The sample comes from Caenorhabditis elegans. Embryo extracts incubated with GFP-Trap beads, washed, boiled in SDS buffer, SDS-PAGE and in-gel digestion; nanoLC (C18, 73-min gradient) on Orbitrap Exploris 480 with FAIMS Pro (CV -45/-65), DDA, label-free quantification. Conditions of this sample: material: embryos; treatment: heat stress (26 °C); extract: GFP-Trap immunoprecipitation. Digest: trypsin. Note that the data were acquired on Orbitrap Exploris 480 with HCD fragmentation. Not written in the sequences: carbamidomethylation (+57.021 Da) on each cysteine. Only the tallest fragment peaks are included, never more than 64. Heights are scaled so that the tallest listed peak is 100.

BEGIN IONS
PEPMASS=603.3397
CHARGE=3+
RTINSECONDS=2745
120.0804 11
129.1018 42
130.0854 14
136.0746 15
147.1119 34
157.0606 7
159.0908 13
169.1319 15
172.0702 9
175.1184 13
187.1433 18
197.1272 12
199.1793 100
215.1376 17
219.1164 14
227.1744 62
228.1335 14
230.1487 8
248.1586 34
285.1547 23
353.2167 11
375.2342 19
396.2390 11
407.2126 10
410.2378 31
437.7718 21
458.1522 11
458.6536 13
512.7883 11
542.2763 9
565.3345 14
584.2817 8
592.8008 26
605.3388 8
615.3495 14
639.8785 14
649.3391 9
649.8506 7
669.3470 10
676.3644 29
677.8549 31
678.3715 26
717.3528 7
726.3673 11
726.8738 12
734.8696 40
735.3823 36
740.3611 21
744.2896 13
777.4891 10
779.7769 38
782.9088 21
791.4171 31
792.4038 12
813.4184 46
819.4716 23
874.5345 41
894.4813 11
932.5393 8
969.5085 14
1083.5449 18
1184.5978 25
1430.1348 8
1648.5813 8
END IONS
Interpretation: LLLNGITNGVHSVDSLR - secure
Mods: none
Calculated mass: 1806.9952 Da
Mass error: +1.1 ppm
Cleavages seen: 11 of 16
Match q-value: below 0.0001
Protein: RRM domain-containing protein (hrpa-2, H2L0D0)
Precursor neutral mass: 1806.997 Da
Stretches of unproven order: G9-V10, S12-D14, S15-L16
Interpreted peaks:
y1 175.1184
y3 375.2342
y6 676.3644
y7 813.4184
y7^2 407.2126
y9 969.5085
y10 1083.5449
y10^2 542.2763
y11 1184.5978
y11^2 592.8008
y12^2 649.3391
y13^2 677.8549
y14^2 734.8696
y15^2 791.4171
b2 227.1744
y8-18 894.4813
y13-17^2 669.3470
y14-17^2 726.3673
y15-17^2 782.9088
a2 199.1793
int NG 172.0702
int IT-28 187.1433
int IT-18 197.1272
int IT 215.1376
int LN 228.1335
int LNG 285.1547
y14-17^2 13C 726.8738